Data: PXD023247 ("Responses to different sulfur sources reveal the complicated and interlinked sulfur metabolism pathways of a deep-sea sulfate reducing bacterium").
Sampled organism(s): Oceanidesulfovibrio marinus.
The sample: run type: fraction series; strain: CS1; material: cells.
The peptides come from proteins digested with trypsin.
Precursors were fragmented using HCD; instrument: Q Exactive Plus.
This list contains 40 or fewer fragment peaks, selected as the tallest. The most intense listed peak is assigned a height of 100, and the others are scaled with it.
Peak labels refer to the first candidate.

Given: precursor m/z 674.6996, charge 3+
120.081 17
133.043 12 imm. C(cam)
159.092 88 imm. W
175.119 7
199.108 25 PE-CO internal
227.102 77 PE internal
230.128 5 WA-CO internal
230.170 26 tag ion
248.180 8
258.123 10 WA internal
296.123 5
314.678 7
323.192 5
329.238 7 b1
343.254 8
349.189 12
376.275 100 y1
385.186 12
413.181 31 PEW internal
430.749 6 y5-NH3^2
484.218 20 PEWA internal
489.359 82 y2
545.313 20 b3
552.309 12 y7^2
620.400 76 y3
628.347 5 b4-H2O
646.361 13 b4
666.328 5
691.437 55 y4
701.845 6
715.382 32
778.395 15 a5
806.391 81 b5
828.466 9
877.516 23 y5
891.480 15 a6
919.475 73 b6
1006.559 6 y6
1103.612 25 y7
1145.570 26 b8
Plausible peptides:
  [TMT6plex]-VTDTC[Carbamidomethyl]IPEWAMLK[TMT6plex]: near certain
Mods: a TMT 6/10/11-plex tag on the N-terminus, carbamidomethylation on C5 and a TMT 6/10/11-plex tag on K13 | Molecular formula: C85[13C]8H150N18[15N]2O25S2 | Bonds covered: 11 of 12 | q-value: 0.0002 | Organism: Oceanidesulfovibrio marinus